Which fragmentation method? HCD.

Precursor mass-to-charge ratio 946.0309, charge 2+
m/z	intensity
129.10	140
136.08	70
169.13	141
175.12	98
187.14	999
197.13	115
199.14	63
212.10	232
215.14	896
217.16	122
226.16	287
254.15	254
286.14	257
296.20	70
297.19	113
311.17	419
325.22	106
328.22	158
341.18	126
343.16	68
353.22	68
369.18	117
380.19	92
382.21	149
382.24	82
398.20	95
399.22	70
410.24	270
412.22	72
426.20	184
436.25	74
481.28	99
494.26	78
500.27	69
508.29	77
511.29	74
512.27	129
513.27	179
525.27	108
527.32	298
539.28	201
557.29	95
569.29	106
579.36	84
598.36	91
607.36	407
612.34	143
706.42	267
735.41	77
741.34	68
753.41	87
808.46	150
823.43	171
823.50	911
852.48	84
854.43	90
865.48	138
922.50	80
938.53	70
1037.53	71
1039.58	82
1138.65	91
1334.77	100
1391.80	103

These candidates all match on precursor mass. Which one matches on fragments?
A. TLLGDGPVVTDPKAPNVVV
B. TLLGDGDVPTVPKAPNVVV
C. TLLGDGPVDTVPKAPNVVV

A - TLLGDGPVVTDPKAPNVVV. A count of matched b and y ions gives 15 for A, 10 for B and 12 for C.

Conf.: 0.99
Identified fragments: 187.14 a2 | 197.13 b2-H2O | 199.14 y2-H2O | 212.10 PN internal | 215.14 b2 | 217.16 y2 | 226.16 PK internal | 254.15 GPV internal | 286.14 LGD internal | 296.20 PVV internal | 297.19 PKA internal | 311.17 PNV internal | 328.22 b3 | 341.18 DPK internal | 343.16 LGDG internal | 353.22 GPVV internal | 369.18 DGPV internal | 382.21 APNV internal | 399.22 LLGD internal | 410.24 PNVV internal | 412.22 DPKA internal | 500.27 b5 | 508.29 PKAPN internal | 511.29 y10-H2O^2 | 512.27 PVVTD internal | 527.32 y5 | 539.28 b6-H2O | 557.29 b6 | 598.36 y6 | 607.36 PKAPNV internal | 735.41 b8-H2O | 753.41 b8 | 823.50 y8 | 852.48 b9 | 938.53 y9 | 1039.58 y10 | 1138.65 y11 | 1334.77 y13 | 1391.80 y14